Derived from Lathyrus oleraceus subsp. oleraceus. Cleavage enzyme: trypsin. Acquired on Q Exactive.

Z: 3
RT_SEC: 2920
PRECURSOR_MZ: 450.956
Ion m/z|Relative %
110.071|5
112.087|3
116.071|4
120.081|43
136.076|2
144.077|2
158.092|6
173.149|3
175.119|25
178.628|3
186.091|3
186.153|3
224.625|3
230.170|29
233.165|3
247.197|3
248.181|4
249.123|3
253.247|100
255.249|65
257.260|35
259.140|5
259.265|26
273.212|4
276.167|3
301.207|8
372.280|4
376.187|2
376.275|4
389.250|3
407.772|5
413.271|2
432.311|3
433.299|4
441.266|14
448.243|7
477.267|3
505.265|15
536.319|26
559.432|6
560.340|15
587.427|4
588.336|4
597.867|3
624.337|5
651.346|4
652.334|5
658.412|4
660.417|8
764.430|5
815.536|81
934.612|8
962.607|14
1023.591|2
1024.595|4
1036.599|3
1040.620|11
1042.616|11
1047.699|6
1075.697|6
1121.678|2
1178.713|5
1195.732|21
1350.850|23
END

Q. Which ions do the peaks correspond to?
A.
y1+: 175.119
y2+: 276.167
y3+: 389.250
y4+: 536.319
y5+: 651.346
y6+: 764.430
b1+: 587.427
b3+: 815.536
b4+: 962.607
b5+: 1075.697
y1-NH3+: 158.092
y2-NH3+: 259.140
a1+: 559.432
a4+: 934.612
a5+: 1047.699
prec+: 1350.850
int LDF: 376.187
imm. R-NH3: 112.087
imm. F: 120.081
whole tag: 230.170

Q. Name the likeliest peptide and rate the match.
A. (tmt)-K(tmt)LDFLTR
Posterior probability: 0.99

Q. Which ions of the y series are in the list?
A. y1, y2, y3, y4, y5 and y6.

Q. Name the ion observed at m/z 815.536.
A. m/z 815.536 represents b3+, namely the first 3 residues (KLD), charge 1+.

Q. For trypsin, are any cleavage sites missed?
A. The number of missed sites is 1: after K1.

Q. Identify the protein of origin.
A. phosphoenolpyruvate carboxylase (KIW84_022601, A0A9D4YER7, Pisum sativum), residues 584 to 590 (other genes whose proteins hold it: 18).